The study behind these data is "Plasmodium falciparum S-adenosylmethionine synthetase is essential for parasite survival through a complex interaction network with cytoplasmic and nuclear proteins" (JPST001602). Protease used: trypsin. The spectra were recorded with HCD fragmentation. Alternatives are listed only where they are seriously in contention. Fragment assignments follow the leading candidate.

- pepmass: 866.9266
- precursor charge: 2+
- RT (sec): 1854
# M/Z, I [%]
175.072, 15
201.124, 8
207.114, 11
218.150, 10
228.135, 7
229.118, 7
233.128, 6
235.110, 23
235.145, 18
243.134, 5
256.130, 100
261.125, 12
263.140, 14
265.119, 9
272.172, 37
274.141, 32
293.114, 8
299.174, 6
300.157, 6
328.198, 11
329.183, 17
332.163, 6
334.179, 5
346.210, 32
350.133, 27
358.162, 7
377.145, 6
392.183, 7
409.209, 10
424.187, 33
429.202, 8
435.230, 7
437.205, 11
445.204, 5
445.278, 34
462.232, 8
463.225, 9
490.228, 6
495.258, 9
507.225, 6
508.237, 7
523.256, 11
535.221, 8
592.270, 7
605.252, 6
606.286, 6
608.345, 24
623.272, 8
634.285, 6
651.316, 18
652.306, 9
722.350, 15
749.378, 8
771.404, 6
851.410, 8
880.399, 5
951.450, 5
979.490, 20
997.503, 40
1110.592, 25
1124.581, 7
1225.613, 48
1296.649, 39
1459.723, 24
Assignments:
218.150,y2 +AK
346.210,y3 +Q
445.278,y4 +V
608.345,y5 +Y
771.404,y6 +Y
997.503,y8 +EP
1110.592,y9 +L
1225.613,y10 +D
1296.649,y11 +A
1459.723,y12 +Y
175.072,b2 +SS
274.141,b3 +V
437.205,b4 +Y
508.237,b5 +A
623.272,b6 +D
201.124,y2-NH3
328.198,y3-H2O
329.183,y3-NH3
979.490,y8-H2O
256.130,b3-H2O
490.228,b5-H2O
605.252,b6-H2O
409.209,a4
207.114,YA-CO internal
228.135,VQ internal
229.118,DL internal
233.128,PY-CO internal
235.110,YA internal
235.145,VY-CO internal
243.134,LE internal
261.125,PY internal
263.140,VY internal
299.174,VQA internal
300.157,ADL internal
334.179,VYA internal
350.133,YAD internal
358.162,DLE internal
424.187,PYY internal
429.202,ADLE internal
523.256,PYYV internal
651.316,PYYVQ internal
722.350,PYYVQA internal
Candidate peptides:
1. SSVYADLEPYYVQAK - very high, 99%
PTMs: none
Chemical formula: C80H117N17O26
Explained intensity: 81%
Bonds covered: 11 of 14
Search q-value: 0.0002
Precursor neutral mass: 1731.839 Da